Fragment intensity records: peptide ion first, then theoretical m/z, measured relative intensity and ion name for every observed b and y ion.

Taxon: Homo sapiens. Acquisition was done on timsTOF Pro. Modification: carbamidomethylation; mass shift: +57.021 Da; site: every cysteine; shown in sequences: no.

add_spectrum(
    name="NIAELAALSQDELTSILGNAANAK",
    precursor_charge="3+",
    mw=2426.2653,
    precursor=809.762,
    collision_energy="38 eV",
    peak_list={218.150: (11, "y2"), 299.171: (10, "b3"), 332.193: (12, "y3"), 379.711: (11, "y8^2"), 403.230: (9, "y4"), 428.214: (28, "b4"), 474.267: (11, "y5"), 530.293: (9, "y11^2"), 541.298: (13, "b5"), 588.310: (13, "y6"), 612.335: (9, "b6"), 645.331: (100, "y7"), 683.372: (12, "b7"), 758.416: (63, "y8"), 796.456: (14, "b8"), 816.415: (8, "y16^2"), 871.500: (22, "y9"), 872.957: (8, "y17^2"), 883.488: (10, "b9"), 908.476: (7, "y18^2"), 958.532: (22, "y10"), 1000.537: (9, "y20^2"), 1059.579: (17, "y11"), 1172.663: (8, "y12"), 1255.616: (9, "b12"), 1556.780: (4, "b15"), 1631.823: (9, "y16")}
)

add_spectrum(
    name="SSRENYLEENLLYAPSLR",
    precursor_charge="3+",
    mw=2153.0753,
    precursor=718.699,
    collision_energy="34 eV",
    peak_list={236.648: (100, "y4^2"), 369.164: (67, "b6^2"), 472.288: (75, "y4"), 490.228: (71, "b8^2"), 543.325: (94, "y5"), 554.749: (87, "b9^2"), 574.258: (90, "b5"), 611.770: (66, "b10^2"), 668.312: (13, "b11^2"), 706.388: (77, "y6"), 709.388: (48, "y12^2"), 737.321: (36, "b6"), 819.472: (33, "y7"), 850.405: (51, "b7"), 932.556: (31, "y8"), 979.448: (51, "b8"), 1046.599: (45, "y9"), 1108.491: (17, "b9"), 1222.533: (27, "b10"), 1448.702: (17, "b12")}
)

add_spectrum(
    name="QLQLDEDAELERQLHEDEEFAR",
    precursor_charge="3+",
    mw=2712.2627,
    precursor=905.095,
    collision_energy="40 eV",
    peak_list={370.208: (89, "b3"), 393.224: (55, "y3"), 483.293: (64, "b4"), 522.267: (53, "y4"), 651.310: (65, "y5"), 715.345: (100, "y11^2"), 895.379: (44, "y7"), 993.961: (58, "y16^2"), 1032.438: (55, "y8"), 1058.483: (68, "y17^2"), 1115.996: (71, "y18^2"), 1172.538: (45, "y19^2")}
)

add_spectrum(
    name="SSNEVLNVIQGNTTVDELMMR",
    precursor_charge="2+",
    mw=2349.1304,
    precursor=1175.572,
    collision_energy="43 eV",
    peak_list={418.157: (100, "b4"), 437.200: (60, "y3"), 517.225: (60, "b5"), 550.284: (76, "y4"), 679.327: (72, "y5"), 744.352: (53, "b7"), 794.354: (78, "y6"), 843.421: (45, "b8"), 956.505: (45, "b9"), 1084.563: (46, "b10"), 1209.560: (27, "y10"), 1266.582: (63, "y11"), 1394.640: (19, "y12"), 1507.724: (41, "y13"), 1556.792: (59, "b15")}
)

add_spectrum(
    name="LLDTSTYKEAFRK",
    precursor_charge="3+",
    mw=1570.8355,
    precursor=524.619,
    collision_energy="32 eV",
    peak_list={521.319: (27, "y4"), 565.304: (78, "y9^2"), 615.828: (45, "y10^2"), 650.362: (100, "y5"), 673.341: (68, "y11^2"), 729.883: (85, "y12^2"), 778.457: (29, "y6"), 941.520: (35, "y7"), 1042.568: (13, "y8")}
)

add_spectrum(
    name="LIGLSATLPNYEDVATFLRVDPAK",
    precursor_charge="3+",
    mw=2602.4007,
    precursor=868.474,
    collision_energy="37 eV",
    peak_list={284.197: (46, "b3"), 315.203: (37, "y3"), 397.281: (45, "b4"), 555.350: (46, "b6"), 656.398: (100, "b7"), 812.422: (39, "y14^2"), 869.444: (78, "y15^2"), 917.970: (58, "y16^2"), 945.552: (65, "y8"), 974.512: (47, "y17^2"), 1025.036: (61, "y18^2"), 1104.071: (26, "y20^2"), 1145.110: (44, "b21^2"), 1189.124: (39, "y22^2")}
)

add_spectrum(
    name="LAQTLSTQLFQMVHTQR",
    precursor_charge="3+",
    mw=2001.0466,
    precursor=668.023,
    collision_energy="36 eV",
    peak_list={271.146: (98, "y4^2"), 386.200: (72, "y6^2"), 404.225: (56, "y3"), 450.229: (66, "y7^2"), 523.764: (84, "y8^2"), 541.284: (75, "y4"), 640.353: (64, "y5"), 694.859: (100, "y11^2"), 738.375: (19, "y12^2"), 771.393: (81, "y6"), 794.917: (88, "y13^2"), 843.457: (22, "b8"), 845.441: (66, "y14^2"), 899.452: (64, "y7"), 1046.520: (31, "y8"), 1159.604: (30, "y9"), 1388.710: (23, "y11"), 1475.742: (8, "y12")}
)

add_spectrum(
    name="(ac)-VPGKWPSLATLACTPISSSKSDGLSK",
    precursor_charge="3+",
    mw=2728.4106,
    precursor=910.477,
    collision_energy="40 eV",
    peak_list={540.298: (57, "b10^2"), 794.420: (65, "b7"), 911.482: (100, "b17^2"), 911.964: (76, "y18^2"), 968.506: (70, "y19^2"), 1248.644: (9, "b24^2")}
)

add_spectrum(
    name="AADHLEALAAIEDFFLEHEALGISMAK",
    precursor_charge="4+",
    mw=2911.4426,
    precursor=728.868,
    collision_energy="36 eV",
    peak_list={349.190: (10, "y3"), 411.211: (22, "b8^2"), 436.222: (14, "y4"), 446.730: (31, "b9^2"), 508.251: (34, "b5"), 528.779: (21, "y10^2"), 549.307: (12, "y5"), 593.300: (19, "y11^2"), 606.328: (33, "y6"), 637.294: (22, "b6"), 649.842: (16, "y12^2"), 708.331: (42, "b7"), 719.412: (13, "y7"), 723.376: (17, "y13^2"), 790.449: (5, "y8"), 796.911: (21, "y14^2"), 821.415: (100, "b8"), 854.424: (47, "y15^2"), 892.452: (29, "b9"), 918.945: (29, "y16^2"), 919.492: (8, "y9"), 963.489: (44, "b10"), 975.487: (18, "y17^2"), 1011.006: (23, "y18^2"), 1046.525: (12, "y19^2"), 1185.593: (13, "y11"), 1298.677: (11, "y12")}
)

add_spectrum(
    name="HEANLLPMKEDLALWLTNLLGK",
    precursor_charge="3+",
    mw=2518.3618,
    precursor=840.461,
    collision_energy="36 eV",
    peak_list={472.782: (23, "y8^2"), 565.273: (46, "b5"), 639.811: (71, "b11^2"), 645.393: (41, "y6"), 678.357: (100, "b6"), 696.353: (15, "b12^2"), 743.419: (36, "y13^2"), 758.477: (36, "y7"), 788.414: (22, "b14^2"), 906.450: (23, "b8"), 921.513: (40, "y16^2"), 944.556: (28, "y8"), 978.055: (53, "y17^2"), 1057.641: (36, "y9"), 1127.137: (38, "y20^2"), 1128.678: (31, "y10")}
)

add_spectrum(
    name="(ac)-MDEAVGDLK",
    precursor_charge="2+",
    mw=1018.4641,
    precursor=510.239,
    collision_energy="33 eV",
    peak_list={260.197: (40, "y2"), 432.245: (100, "y4"), 531.314: (35, "y5"), 602.351: (29, "y6"), 731.393: (14, "y7"), 846.420: (50, "y8")}
)

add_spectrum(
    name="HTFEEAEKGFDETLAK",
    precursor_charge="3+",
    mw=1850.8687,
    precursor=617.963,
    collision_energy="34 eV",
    peak_list={239.114: (80, "b2"), 504.772: (46, "y9^2"), 515.225: (55, "b4"), 515.235: (53, "b9^2"), 561.324: (26, "y5"), 644.267: (69, "b5"), 646.283: (68, "b11^2"), 676.351: (39, "y6"), 715.305: (45, "b6"), 761.328: (16, "b13^2"), 823.420: (100, "y7"), 844.347: (27, "b7"), 857.912: (31, "y15^2"), 880.441: (28, "y8")}
)

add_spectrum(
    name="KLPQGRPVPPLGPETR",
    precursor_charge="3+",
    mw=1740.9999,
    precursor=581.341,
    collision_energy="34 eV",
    peak_list={276.167: (61, "y2"), 559.283: (100, "y5"), 750.918: (98, "y14^2"), 769.420: (51, "y7"), 965.541: (54, "y9")}
)